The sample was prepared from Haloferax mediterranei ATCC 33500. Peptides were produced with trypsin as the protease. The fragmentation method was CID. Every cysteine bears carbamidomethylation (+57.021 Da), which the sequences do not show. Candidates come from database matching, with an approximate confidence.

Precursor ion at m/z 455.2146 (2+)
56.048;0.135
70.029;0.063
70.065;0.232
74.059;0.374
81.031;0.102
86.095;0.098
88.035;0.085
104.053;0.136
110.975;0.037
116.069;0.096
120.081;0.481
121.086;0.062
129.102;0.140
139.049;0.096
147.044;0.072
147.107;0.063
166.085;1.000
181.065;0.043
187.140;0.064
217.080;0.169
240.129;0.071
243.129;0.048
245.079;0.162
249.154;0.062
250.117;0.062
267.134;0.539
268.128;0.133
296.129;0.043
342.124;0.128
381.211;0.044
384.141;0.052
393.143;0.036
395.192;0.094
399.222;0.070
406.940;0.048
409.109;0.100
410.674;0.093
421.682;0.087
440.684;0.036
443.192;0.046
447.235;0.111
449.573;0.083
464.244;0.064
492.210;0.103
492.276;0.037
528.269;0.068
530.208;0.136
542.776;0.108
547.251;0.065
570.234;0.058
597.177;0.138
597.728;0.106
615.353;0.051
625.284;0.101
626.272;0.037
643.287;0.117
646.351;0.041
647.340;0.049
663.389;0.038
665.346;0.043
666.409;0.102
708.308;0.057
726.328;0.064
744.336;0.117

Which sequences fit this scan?
DEPSTLTF
Confidence: 0.95

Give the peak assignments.
70.07,imm P
74.06,imm T
86.10,imm L/I
120.08,imm F
166.09,y1
217.08,a2
245.08,b2
267.13,y2
342.12,b3
399.22,PSTL internal
530.21,b5
625.28,b6-18
643.29,b6
647.34,y6-18
665.35,y6
726.33,b7-18
744.34,b7

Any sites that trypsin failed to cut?
No.

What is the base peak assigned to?
The peak at m/z 166.085 belongs to y1, i.e. the last residue (F), charge 1+.

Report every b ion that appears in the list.
b2, b3, b5, b6 and b7.

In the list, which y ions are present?
y1, y2 and y6.